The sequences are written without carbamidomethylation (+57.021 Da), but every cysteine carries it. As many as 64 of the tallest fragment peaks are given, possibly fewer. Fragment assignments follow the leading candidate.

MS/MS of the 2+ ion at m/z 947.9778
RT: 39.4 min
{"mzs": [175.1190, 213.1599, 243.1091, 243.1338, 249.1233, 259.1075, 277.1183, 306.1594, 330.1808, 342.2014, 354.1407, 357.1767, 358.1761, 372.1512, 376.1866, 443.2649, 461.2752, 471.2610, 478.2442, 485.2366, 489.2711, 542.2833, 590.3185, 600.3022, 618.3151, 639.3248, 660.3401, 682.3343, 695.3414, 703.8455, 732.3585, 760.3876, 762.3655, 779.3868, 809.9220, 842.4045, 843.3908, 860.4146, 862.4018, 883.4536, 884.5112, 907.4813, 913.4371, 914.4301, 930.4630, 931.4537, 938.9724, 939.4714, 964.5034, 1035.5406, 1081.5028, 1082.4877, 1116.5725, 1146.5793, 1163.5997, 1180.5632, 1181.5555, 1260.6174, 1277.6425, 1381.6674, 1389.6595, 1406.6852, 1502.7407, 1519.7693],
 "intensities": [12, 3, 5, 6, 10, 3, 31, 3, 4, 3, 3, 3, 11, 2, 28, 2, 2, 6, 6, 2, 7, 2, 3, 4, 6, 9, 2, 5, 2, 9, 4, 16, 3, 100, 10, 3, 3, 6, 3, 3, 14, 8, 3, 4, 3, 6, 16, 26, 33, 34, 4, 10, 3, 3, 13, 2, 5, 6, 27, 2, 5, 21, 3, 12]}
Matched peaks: y1 = 175.1190 | y2 = 306.1594 | y4 = 478.2442 | y6 = 682.3343 | y7 = 779.3868 | y8 = 907.4813 | y9 = 964.5034 | y10 = 1035.5406 | y11 = 1163.5997 | y12 = 1277.6425 | y12++ = 639.3248 | y13 = 1406.6852 | y13++ = 703.8455 | y14 = 1519.7693 | y14++ = 760.3876 | y15++ = 809.9220 | y16++ = 883.4536 | b2 = 277.1183 | b3 = 376.1866 | b4 = 489.2711 | b5 = 618.3151 | b6 = 732.3585 | b7 = 860.4146 | b8 = 931.4537 | b10 = 1116.5725 | y7-NH3 = 762.3655 | y11-NH3 = 1146.5793 | y12-NH3 = 1260.6174 | y13-NH3 = 1389.6595 | y14-NH3 = 1502.7407 | b2-H2O = 259.1075 | b3-H2O = 358.1761 | b4-H2O = 471.2610 | b5-H2O = 600.3022 | b7-H2O = 842.4045 | b7-NH3 = 843.3908 | b8-H2O = 913.4371 | b8-NH3 = 914.4301 | a2 = 249.1233 | a4 = 461.2752 | a5 = 590.3185 | parent-H2O++ = 938.9724 | parent-NH3++ = 939.4714 | int. VL = 213.1599 | int. NQ = 243.1091 | int. LE = 243.1338 | int. VLE = 342.2014 | int. ENQ-H2O = 354.1407 | int. LEN = 357.1767 | int. ENQ = 372.1512 | int. LENQ = 485.2366
Possible sequences:
#1 EFVLENQAGKPGFTAMR 99%
Elemental formula: C84H131N23O25S
Monoisotopic mass: 1893.9407 Da
Share of listed intensity explained: 91%
Cleavages seen: 14 of 16
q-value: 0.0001
Source protein: Ketol-acid reductoisomerase (NADP(+)) (ilvC, P29107)
Location: 290-306
Species: Synechocystis sp.
Observed mass: 1893.941 Da
Stretches of unproven order: G12-F13, T14-A15

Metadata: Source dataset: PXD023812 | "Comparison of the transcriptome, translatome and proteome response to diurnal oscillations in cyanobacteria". Biological source: Synechocystis sp. PCC 6803 substr. GT-I. Sample conditions: strain: PCC 6803 substrain GT-I; material: cells; medium: BG-11; setting: turbidostat photobioreactor, artificial day-night light regime, 7% CO2. The protein sample was treated with trypsin for digestion. Acquisition details: instrument Q Exactive HF, fragmentation HCD.